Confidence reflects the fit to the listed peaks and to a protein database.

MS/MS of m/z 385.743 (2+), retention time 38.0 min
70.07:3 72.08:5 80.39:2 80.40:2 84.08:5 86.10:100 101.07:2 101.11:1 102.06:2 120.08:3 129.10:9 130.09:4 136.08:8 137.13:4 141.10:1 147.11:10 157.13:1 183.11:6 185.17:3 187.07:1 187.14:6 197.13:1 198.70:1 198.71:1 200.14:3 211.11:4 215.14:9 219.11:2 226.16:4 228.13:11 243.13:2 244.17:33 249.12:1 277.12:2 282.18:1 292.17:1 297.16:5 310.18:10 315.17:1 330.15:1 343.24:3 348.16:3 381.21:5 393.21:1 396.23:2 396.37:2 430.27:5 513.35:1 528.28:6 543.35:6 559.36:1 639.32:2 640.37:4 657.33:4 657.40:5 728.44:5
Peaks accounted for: 70.07 [imm(P)], 72.08 [imm(V)], 84.08 [imm(K-NH3)], 86.10 [imm(L/I)], 101.11 [imm(K)], 129.10 [y1-H2O], 130.09 [y1-NH3], 147.11 [y1], 197.13 [internal VP], 200.14 [a2], 211.11 [b2-NH3], 226.16 [y2-H2O], 228.13 [b2], 244.17 [y2], 297.16 [internal NLS-H2O], 315.17 [internal NLS], 343.24 [y3], 430.27 [y4], 543.35 [y5], 640.37 [y6-NH3], 657.40 [y6]
Interpretation: LNLSVPK
Reliability: almost certain, 99%
Calculated mass: 769.4698 Da | Cleavages seen: 6 of 6 | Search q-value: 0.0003

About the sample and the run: Digestion protease: trypsin. Recorded on Q Exactive.